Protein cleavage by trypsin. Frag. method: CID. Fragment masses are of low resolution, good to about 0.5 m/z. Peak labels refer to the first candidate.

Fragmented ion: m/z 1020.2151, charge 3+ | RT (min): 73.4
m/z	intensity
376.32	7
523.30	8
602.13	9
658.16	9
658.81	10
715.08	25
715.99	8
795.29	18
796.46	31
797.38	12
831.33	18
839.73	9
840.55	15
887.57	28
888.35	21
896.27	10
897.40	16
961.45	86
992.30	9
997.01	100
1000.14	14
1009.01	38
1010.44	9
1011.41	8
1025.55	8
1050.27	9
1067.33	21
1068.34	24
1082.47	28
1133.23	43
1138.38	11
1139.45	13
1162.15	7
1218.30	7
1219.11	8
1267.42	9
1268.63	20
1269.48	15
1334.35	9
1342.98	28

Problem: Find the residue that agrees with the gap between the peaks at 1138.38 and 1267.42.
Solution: That is a gap of 129.04, so it matches glutamate (E) (residue mass 129.04).

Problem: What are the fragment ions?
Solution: y2 (523.30), y5 (795.29), y6 (896.27), y7 (1010.44), y8 (1067.33), y9 (1138.38), y10 (1267.42), b7²⁺ (602.13), b8²⁺ (658.16), b10²⁺ (796.46), b11²⁺ (839.73), b13²⁺ (961.45), b14²⁺ (997.01), b16²⁺ (1082.47), b19²⁺ (1218.30), b20²⁺ (1268.63), y7-H2O (992.30), y8-NH3 (1050.27), b11-NH3²⁺ or b11-H2O²⁺ (831.33)

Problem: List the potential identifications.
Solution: [+229.1629]-DK[+229.1629]GENAELIYSIEAGNTGNTFK[+229.1629], probability 99%